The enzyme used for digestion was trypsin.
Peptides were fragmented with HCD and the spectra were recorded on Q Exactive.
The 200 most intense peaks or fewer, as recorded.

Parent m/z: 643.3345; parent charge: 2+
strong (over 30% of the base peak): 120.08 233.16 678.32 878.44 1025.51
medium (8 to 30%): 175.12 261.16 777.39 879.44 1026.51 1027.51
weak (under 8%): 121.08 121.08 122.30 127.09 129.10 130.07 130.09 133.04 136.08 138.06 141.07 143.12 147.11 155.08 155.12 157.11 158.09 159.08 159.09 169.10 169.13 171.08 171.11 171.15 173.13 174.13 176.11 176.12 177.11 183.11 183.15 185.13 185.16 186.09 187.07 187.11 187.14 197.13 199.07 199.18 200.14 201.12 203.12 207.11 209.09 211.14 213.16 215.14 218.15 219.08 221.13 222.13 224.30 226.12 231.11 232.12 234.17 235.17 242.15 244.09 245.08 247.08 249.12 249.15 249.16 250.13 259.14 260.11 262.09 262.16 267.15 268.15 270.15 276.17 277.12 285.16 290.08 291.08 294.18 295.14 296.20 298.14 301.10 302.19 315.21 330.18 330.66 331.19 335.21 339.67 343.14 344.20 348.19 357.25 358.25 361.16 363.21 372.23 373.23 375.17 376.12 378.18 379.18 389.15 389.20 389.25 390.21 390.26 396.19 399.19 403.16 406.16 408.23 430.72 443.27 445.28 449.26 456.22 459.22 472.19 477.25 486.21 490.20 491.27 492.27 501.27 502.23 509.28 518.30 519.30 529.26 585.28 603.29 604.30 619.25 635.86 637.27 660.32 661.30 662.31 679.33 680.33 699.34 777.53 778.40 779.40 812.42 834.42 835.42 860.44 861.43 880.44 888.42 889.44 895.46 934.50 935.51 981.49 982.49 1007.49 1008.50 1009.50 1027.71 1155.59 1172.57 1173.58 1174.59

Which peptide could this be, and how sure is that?
1. LFFTVC[Carbamidomethyl]EITR, probability 0.99

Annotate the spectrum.
120.08  imm F
233.16  a2
1025.51  y8
878.44  y7
678.32  y5
1026.51  y8 isotope
261.16  b2
777.39  y6
879.44  y7 isotope
175.12  y1
1027.51  y8 2nd isotope
679.33  y5 isotope
778.40  y6 isotope
389.25  y3
234.17  a2 isotope
518.30  y4
1172.57  y9
249.12  internal-FT
231.11  internal-FT-H2O
267.15  internal-FF-CO
221.13  internal-FT-CO
121.08  imm F isotope
276.17  y2
290.08  internal-C[Carbamidomethyl]E
1007.49  y8-H2O
262.16  b2 isotope
378.18  internal-FFT-H2O
173.13  internal-TV-CO
880.44  y7 2nd isotope
1173.58  y9 isotope
1008.50  y8-H2O isotope
403.16  internal-C[Carbamidomethyl]EI
330.18  internal-FTV-H2O
295.14  internal-FF
201.12  internal-TV
661.30  y5-NH3
259.14  y2-NH3
779.40  y6 2nd isotope
389.15  internal-VC[Carbamidomethyl]E
260.11  internal-VC[Carbamidomethyl]
396.19  internal-FFT
491.27  b4-H2O
372.23  y3-NH3
158.09  y1-NH3
680.33  y5 2nd isotope
133.04  imm C(cam)
1009.50  y8-H2O 2nd isotope
183.11  internal-TV-H2O
215.14  internal-IT
408.23  b3
232.12  internal-FT-H2O isotope
390.26  y3 isotope
519.30  y4 isotope
1174.59  y9 2nd isotope
262.09  internal-C[Carbamidomethyl]E-CO
361.16  internal-TVC[Carbamidomethyl]
197.13  internal-IT-H2O
389.20  y6++
176.12  y1 isotope
222.13  internal-FT-CO isotope
379.18  internal-FFT-H2O isotope
660.32  y5-H2O
187.14  internal-IT-CO
330.66  y5-H2O++
157.11  y1-H2O
235.17  a2 2nd isotope
339.67  y5++
348.19  internal-FTV
250.13  internal-FT isotope
502.23  internal-VC[Carbamidomethyl]EI
291.08  internal-C[Carbamidomethyl]E isotope
343.14  internal-TVC[Carbamidomethyl]-H2O
331.19  internal-FTV-H2O isotope
492.27  b4-H2O isotope
174.13  internal-TV-CO isotope
268.15  internal-FF-CO isotope

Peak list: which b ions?
b2 and b3.

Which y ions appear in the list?
y1, y2, y3, y4, y5, y6, y7, y8 and y9.